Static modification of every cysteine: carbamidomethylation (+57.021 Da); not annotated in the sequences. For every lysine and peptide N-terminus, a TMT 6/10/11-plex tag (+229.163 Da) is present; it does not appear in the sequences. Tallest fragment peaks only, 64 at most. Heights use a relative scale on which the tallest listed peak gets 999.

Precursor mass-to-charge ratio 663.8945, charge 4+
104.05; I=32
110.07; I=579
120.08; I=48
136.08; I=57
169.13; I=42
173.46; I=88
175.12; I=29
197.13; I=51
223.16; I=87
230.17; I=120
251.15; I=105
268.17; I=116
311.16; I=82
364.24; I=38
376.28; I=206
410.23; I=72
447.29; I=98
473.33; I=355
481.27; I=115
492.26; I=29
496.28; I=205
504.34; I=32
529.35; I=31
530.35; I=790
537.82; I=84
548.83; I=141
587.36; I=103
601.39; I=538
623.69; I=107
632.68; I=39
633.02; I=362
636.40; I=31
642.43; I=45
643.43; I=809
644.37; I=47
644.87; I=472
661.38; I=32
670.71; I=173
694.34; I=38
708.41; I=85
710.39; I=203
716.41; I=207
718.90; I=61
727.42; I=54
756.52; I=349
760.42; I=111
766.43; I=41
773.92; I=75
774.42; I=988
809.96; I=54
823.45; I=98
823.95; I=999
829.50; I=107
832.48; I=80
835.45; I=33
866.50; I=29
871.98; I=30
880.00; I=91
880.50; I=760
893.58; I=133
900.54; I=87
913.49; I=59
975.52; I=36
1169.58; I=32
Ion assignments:
376.28  y1 +K
473.33  y2 +P
530.35  y3 +G
643.43  y4 +L
756.52  y5 +L
893.58  y6 +H
447.29  y6^2+
537.82  b5^2+
587.36  b6^2+ +V
644.87  b7^2+ +D
710.39  b8^2+ +M
774.42  b9^2+ +Q
823.95  b10^2+ +V
880.50  b11^2+ +L
633.02  b12^3+ +H
670.71  b13^3+ +L
708.41  b14^3+ +L
727.42  b15^3+ +G
871.98  b11-NH3^2+
223.16  int LH-CO
251.15  int LH
268.17  int LGP
364.24  int LHL
104.05  immonium M
110.07  immonium H
230.17  cleaved tag
Candidates, best first:
1. MIKNEVDMQVLHLLGPK - very strong, 99%
Chemical formula: C111[13C]12H209N26[15N]3O30S2
Monoisotopic mass: 2651.5475 Da
Explained intensity: 72%
Measured neutral mass: 2651.549 Da
Order not fixed by the main ion series: M1-E5

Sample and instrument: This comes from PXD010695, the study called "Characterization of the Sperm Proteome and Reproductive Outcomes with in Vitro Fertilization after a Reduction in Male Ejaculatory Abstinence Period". The sample is from Homo sapiens. Sample conditions: material: sperm from semen; clinical group: normal. Proteolysis was carried out with trypsin. Spectra from Orbitrap Fusion, fragmentation method HCD.